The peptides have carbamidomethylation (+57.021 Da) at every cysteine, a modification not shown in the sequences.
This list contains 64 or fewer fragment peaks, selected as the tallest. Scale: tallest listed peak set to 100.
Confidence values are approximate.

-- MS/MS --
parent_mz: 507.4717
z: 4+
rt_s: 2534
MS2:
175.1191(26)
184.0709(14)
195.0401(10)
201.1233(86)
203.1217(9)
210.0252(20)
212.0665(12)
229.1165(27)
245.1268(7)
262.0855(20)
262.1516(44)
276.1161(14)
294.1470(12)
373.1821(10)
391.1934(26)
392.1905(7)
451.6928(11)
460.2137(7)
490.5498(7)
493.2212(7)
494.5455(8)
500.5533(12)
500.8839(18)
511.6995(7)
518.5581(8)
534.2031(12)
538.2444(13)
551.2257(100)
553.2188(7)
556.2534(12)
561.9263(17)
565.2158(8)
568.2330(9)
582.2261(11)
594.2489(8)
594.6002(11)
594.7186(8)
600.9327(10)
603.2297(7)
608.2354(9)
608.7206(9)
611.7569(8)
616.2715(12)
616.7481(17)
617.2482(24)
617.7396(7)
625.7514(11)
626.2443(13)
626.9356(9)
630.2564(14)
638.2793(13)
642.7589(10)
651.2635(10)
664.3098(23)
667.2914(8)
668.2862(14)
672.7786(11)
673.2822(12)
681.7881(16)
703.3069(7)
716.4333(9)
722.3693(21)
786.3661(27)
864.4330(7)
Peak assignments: 175.1191 = y1 +R | 262.1516 = y2 +S | 391.1934 = y3 +E | 551.2257 = y4 +C | 276.1161 = y4++ | 664.3098 = y5 +I | 864.4330 = y7 +SL | 616.2715 = y10++ +SLE[+37.9469] | 681.7881 = y11++ +M | 500.5533 = y12+++ +H | 538.2444 = y13+++ +L | 561.9263 = y14+++ +A | 638.2793 = y16+++ +ND | 582.2261 = b10++ | 625.7514 = b11++ +S | 245.1268 = y2-NH3 | 373.1821 = y3-H2O | 534.2031 = y4-NH3 | 672.7786 = y11-H2O++ | 212.0665 = b2-NH3 | 616.7481 = b11-H2O++ | 673.2822 = b12-H2O++ | 201.1233 = int. SL | 500.8839 = y12+++ isotope | 617.2482 = b11-H2O++ isotope
Ranked matches:
- NNDALHMSLESLICESR + a calcium ion in place of two protons (+37.947 Da) (site open) - fairly high, 90%
Taxon: Homo sapiens

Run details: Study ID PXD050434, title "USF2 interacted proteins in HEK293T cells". The analysed material came from Homo sapiens. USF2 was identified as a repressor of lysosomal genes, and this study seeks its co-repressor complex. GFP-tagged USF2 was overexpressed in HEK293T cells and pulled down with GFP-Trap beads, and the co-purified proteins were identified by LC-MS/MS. Experimental condition: strain: HEK293T; material: cells; genotype: overexpression of GFP-USF2; treatment: GFP-Trap pull-down (bait GFP-USF2); extract: GFP-Trap eluate. Digestion: trypsin. Acquisition details: instrument Orbitrap Exploris 240, fragmentation HCD.